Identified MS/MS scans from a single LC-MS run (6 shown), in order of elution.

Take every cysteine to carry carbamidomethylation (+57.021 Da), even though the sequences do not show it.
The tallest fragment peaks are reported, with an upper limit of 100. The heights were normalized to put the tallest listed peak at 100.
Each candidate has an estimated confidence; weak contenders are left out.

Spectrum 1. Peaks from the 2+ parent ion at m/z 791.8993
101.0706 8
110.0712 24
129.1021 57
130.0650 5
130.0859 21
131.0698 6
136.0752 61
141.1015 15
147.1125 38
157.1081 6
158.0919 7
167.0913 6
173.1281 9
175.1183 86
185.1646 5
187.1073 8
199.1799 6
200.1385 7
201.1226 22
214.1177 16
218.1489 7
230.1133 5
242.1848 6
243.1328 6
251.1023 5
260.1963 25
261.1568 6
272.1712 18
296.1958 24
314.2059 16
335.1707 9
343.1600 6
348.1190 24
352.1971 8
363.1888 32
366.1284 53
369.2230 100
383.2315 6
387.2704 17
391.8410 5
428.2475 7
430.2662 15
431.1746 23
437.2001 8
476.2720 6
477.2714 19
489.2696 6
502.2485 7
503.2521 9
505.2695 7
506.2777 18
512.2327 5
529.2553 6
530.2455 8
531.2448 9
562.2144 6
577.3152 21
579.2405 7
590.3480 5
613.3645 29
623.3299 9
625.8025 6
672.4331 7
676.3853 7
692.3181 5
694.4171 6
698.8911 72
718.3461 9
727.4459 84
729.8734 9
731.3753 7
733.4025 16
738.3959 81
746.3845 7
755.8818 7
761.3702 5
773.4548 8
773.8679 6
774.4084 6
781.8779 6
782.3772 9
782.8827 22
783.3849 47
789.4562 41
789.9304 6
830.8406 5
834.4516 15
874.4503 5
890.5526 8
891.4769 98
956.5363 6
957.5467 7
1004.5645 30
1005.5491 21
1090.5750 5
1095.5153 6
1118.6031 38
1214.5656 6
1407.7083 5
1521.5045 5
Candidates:
1. YSDVNIGTGVAHPPR: 99%
Matched intensity: 43%
Ion assignments: 110.07 (H immonium), 136.08 (Y immonium), 157.11 (y1-H2O), 158.09 (y1-NH3), 175.12 (y1), 214.12 (internal VN), 251.10 (b2), 272.17 (y2), 348.12 (b3-H2O), 352.20 (y3-NH3), 366.13 (b3), 369.22 (y3), 506.28 (y4), 562.21 (b5-NH3), 577.32 (y5), 579.24 (b5), 676.39 (y6), 692.32 (b6), 733.40 (y7), 782.88 (precursor-H2O^2), 783.38 (precursor-NH3^2), 834.45 (y8), 874.45 (y9-NH3), 891.48 (y9), 1004.56 (y10), 1118.60 (y11), 1214.57 (b12)

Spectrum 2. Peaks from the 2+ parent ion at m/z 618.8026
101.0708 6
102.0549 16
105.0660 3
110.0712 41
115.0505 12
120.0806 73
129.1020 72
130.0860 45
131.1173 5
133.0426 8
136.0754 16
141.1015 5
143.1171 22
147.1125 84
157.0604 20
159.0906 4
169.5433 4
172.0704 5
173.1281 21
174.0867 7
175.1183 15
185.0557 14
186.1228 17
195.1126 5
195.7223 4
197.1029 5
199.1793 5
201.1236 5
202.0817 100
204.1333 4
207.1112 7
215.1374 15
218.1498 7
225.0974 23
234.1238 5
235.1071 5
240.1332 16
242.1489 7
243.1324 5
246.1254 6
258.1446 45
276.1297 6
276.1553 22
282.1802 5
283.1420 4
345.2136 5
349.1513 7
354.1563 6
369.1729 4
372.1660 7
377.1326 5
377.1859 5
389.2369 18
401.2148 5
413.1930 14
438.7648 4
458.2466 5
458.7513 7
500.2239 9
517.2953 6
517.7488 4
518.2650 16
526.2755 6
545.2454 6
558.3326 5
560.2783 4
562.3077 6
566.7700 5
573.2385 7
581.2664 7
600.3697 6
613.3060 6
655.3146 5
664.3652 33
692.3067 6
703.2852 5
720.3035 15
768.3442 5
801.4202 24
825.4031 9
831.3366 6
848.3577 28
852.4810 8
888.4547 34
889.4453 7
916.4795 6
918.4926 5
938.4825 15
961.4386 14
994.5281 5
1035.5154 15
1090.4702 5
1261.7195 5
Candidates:
1. SNFSHFQIEK: 99%
Matched intensity: 70%
Ion assignments: 101.07 (Q immonium), 102.05 (E immonium), 110.07 (H immonium), 120.08 (F immonium), 129.10 (y1-H2O), 130.09 (y1-NH3), 147.11 (y1), 174.09 (a2), 185.06 (b2-NH3), 197.10 (internal SH-CO), 202.08 (b2), 207.11 (internal FS-CO), 215.14 (internal IE-CO), 225.10 (internal SH), 235.11 (internal FS), 242.15 (internal QI), 243.13 (internal IE), 258.14 (y2-H2O), 276.16 (y2), 349.15 (b3), 354.16 (internal FSH-H2O), 372.17 (internal FSH), 389.24 (y3), 401.21 (y6^2), 413.19 (internal HFQ), 500.22 (internal SHFQ), 517.30 (y4), 518.27 (y8^2), 526.28 (internal HFQI), 545.25 (a5), 566.77 (y9-NH3^2), 573.24 (b5), 664.37 (y5), 703.29 (b6-NH3), 720.30 (b6), 801.42 (y6), 831.34 (b7-NH3), 848.36 (b7), 888.45 (y7), 961.44 (b8), 1035.52 (y8)

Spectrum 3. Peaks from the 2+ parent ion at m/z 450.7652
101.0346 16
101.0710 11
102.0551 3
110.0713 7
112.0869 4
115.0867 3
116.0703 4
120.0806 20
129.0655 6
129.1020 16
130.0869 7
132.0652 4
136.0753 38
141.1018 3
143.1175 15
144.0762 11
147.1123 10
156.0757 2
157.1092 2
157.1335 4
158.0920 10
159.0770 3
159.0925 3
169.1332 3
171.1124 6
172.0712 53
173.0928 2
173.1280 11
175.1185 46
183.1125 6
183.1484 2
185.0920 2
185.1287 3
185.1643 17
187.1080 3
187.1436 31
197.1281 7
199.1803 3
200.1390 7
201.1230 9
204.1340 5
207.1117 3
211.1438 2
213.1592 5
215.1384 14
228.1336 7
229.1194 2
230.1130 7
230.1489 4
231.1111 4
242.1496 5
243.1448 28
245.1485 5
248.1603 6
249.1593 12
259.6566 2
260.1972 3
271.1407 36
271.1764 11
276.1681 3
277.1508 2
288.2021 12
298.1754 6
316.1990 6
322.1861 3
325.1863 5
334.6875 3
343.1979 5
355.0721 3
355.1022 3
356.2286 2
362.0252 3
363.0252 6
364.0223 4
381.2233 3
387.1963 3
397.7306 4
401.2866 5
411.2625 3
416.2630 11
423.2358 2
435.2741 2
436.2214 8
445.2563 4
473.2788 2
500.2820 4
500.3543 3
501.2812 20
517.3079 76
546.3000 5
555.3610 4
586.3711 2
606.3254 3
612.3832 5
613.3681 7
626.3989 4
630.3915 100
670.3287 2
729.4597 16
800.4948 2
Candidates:
1. (+43.01)-GAVITQIR: 99%
Matched intensity: 61%
Ion assignments: 101.03 (b1), 101.07 (Q immonium), 112.09 (R-NH3 immonium), 143.12 (internal AV-CO), 144.08 (a2), 157.11 (y1-H2O), 158.09 (y1-NH3), 171.11 (internal AV), 172.07 (b2), 175.12 (y1), 185.16 (internal VI-CO), 187.14 (internal IT-CO), 197.13 (internal IT-H2O), 213.16 (internal VI), 215.14 (internal IT), 230.11 (internal TQ), 242.15 (internal QI), 243.14 (a3), 271.14 (b3), 271.18 (y2-NH3), 288.20 (y2), 325.19 (internal ITQ-H2O), 343.20 (internal ITQ), 356.23 (y6-H2O^2), 416.26 (y3), 500.28 (y4-NH3), 517.31 (y4), 612.38 (y5-H2O), 613.37 (y5-NH3), 630.39 (y5), 729.46 (y6), 800.49 (y7)

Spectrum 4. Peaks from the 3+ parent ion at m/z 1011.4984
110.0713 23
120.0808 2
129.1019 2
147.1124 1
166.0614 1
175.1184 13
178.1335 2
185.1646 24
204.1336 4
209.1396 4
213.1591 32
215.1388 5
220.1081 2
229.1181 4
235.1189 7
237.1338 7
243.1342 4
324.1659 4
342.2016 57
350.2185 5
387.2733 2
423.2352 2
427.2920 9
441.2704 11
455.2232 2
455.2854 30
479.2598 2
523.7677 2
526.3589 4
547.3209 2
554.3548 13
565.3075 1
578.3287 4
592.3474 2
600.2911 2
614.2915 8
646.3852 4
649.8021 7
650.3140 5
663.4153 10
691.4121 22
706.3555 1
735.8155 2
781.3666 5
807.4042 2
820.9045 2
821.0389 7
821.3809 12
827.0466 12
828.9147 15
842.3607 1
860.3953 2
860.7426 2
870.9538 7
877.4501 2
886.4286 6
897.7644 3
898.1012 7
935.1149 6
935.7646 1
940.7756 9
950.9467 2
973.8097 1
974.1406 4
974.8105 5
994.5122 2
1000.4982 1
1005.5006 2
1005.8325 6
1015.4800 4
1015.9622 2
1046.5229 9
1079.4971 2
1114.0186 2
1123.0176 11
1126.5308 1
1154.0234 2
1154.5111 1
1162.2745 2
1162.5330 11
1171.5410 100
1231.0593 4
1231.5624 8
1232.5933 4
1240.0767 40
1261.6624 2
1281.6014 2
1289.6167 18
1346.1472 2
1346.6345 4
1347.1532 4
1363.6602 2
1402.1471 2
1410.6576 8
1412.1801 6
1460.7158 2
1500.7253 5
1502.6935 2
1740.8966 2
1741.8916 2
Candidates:
1. LVEIVHPSQEEDRHSNASQSLCEIVR: 99%
Matched intensity: 77%
Ion assignments: 110.07 (H immonium), 175.12 (y1), 185.16 (a2), 209.14 (internal VH-CO), 213.16 (b2), 215.14 (internal EI-CO), 229.12 (internal VE), 235.12 (internal HP), 237.13 (internal VH), 243.13 (internal EI), 342.20 (b3), 350.22 (internal IVH), 387.27 (y3), 427.29 (a4), 441.27 (internal VEIV), 455.29 (b4), 479.26 (internal EIVH), 526.36 (a5), 554.35 (b5), 663.42 (a6), 691.41 (b6), 828.91 (y14^2), 886.43 (y15^2), 897.76 (y23^3), 898.10 (y23^3+i), 940.78 (y24^3), 950.95 (y16^2), 973.81 (y25^3), 974.14 (y25^3+i), 1005.50 (precursor-H2O^3), 1005.83 (precursor-NH3^3), 1015.48 (y17^2), 1079.50 (y18^2), 1114.02 (b20-NH3^2), 1123.02 (y19^2), 1162.53 (y20-H2O^2), 1171.54 (y20^2), 1231.06 (y21-H2O^2), 1231.56 (y21-NH3^2), 1240.08 (y21^2), 1289.62 (y22^2), 1346.15 (y23^2), 1346.63 (y12-NH3), 1363.66 (y12), 1402.15 (y24-NH3^2), 1410.66 (y24^2), 1500.73 (y13)

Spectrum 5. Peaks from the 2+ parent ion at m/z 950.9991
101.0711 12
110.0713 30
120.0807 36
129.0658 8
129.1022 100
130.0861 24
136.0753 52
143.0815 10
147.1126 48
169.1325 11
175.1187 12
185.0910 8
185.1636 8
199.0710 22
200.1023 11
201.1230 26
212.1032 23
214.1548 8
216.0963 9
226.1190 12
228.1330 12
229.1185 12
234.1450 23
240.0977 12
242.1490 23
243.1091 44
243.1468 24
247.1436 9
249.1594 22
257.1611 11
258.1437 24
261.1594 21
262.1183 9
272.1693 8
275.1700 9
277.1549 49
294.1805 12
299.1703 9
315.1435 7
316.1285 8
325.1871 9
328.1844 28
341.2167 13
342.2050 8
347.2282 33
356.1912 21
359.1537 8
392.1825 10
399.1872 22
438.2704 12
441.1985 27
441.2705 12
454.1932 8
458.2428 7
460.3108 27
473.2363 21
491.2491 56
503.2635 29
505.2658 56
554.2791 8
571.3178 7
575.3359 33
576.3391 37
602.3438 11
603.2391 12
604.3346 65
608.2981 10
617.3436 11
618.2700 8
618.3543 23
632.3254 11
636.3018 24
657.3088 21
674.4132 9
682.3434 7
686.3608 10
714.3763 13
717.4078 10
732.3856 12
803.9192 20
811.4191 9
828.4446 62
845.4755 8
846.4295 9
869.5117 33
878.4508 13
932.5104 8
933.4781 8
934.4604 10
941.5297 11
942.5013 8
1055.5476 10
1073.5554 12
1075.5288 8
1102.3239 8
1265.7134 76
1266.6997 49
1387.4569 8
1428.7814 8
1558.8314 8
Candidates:
1. KNTEYPLNLPVEDIQK: 99%
Matched intensity: 35%
Ion assignments: 101.07 (Q immonium), 129.10 (y1-H2O), 130.09 (y1-NH3), 136.08 (Y immonium), 147.11 (y1), 226.12 (b2-NH3), 243.15 (b2), 257.16 (y2-H2O), 258.14 (y2-NH3), 275.17 (y2), 325.19 (internal PLN), 341.22 (internal LNL), 438.27 (internal PLNL), 441.20 (internal PVED), 473.24 (b4), 554.28 (internal PVEDI), 632.33 (y5), 636.30 (b5), 682.34 (internal PVEDIQ), 714.38 (y6-NH3), 811.42 (y7-NH3), 828.44 (y7), 846.43 (b7), 878.45 (y15-NH3^2), 941.53 (y8), 942.50 (precursor-NH3^2), 1055.55 (b9-H2O), 1073.56 (b9), 1265.71 (y11), 1428.78 (y12)

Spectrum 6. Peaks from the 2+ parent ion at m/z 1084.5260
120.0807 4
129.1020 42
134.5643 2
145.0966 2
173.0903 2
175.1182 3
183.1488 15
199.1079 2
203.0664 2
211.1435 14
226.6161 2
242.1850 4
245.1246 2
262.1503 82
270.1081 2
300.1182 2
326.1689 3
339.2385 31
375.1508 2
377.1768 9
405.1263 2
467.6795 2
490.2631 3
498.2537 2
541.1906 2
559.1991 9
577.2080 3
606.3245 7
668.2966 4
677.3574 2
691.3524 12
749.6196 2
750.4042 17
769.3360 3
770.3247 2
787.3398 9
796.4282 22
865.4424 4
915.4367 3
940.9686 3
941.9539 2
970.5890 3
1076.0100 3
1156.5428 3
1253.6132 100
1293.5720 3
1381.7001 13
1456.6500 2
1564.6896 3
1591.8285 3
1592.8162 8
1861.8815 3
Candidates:
1. ATDSSDPLKPYQDFIIDSR: 99%
Matched intensity: 80%
Ion assignments: 120.08 (F immonium), 145.10 (a2), 173.09 (b2), 175.12 (y1), 183.15 (internal PL-CO), 203.07 (internal DS), 211.14 (internal PL), 242.19 (internal LK), 245.12 (y2-NH3), 262.15 (y2), 270.11 (b3-H2O), 300.12 (internal SDP), 326.17 (internal DPL), 339.24 (internal PLK), 375.15 (b4), 377.18 (y3), 405.13 (internal DSSD), 490.26 (y4), 559.20 (b6-H2O), 577.21 (b6), 691.35 (y11^2), 750.40 (y6), 769.34 (b8-H2O), 787.34 (b8), 796.43 (y13^2), 865.44 (y7), 915.44 (b9), 940.97 (y16^2), 1076.01 (precursor-NH3^2), 1156.54 (y9), 1253.61 (y10), 1381.70 (y11), 1591.83 (y13)

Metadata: Sampled organism(s): Homo sapiens. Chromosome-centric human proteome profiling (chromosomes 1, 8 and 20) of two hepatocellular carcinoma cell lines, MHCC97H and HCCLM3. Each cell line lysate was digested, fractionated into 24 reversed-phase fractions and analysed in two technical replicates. Sample conditions: run type: fraction series; strain: HCCLM3; material: cells; health: hepatocellular carcinoma; method: Q Exactive, data-dependent LC-MS/MS. Fragmentation was carried out by HCD.